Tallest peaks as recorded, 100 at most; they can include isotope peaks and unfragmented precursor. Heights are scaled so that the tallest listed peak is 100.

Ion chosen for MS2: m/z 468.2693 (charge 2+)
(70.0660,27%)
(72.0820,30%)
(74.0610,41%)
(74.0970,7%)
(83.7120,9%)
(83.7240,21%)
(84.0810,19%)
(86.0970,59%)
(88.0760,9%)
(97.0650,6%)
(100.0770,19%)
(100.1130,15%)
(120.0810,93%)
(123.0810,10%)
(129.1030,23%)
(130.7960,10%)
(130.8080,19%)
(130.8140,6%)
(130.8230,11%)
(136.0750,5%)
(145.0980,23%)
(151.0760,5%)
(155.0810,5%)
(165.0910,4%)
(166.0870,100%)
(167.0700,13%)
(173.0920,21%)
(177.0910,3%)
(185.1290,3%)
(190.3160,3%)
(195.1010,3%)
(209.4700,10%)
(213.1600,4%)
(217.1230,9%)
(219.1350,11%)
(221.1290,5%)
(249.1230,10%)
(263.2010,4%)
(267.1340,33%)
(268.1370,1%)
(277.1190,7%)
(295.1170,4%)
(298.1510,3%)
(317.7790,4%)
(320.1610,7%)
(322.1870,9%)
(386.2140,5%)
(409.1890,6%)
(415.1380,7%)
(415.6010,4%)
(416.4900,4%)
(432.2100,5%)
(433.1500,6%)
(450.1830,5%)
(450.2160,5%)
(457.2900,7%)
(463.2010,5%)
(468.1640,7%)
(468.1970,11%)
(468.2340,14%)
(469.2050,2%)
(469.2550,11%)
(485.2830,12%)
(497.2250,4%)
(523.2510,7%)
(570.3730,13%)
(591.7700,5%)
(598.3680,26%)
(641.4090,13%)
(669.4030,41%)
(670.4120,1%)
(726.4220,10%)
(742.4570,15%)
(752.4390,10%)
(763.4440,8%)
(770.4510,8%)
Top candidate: ATGRVIATF
Match probability: 90%
Not ruled out: ATVRGLATF, 5%
Mods: none
Theoretical neutral mass: 934.5236 Da
Matched intensity: 58%
Bonds covered: 6 of 8
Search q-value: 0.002
Precursor neutral mass: 934.524 Da
Residues the ladder does not order: A1-T2, G3-R4
Peak labels, assuming the first: 72.0820 -> immonium V; 74.0610 -> immonium T; 86.0970 -> immonium L/I; 120.0810 -> immonium F; 145.0980 -> a2+; 155.0810 -> b2-H2O+; 166.0870 -> y1+; 173.0920 -> b2+; 185.1290 -> internal IA; 213.1600 -> internal VI; 249.1230 -> y2-H2O+; 267.1340 -> y2+; 268.1370 -> y2+ iso1; 320.1610 -> y3-H2O+; 386.2140 -> b4+; 457.2900 -> a5+; 485.2830 -> b5+; 570.3730 -> a6+; 598.3680 -> b6+; 641.4090 -> a7+; 669.4030 -> b7+; 670.4120 -> b7+ iso1; 742.4570 -> a8+; 752.4390 -> b8-H2O+; 763.4440 -> y7+; 770.4510 -> b8+

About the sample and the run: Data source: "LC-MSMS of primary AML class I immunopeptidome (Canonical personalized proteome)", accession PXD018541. Species of origin: Homo sapiens. Protease digestion: not performed. For these measurements the instrument was Q Exactive HF.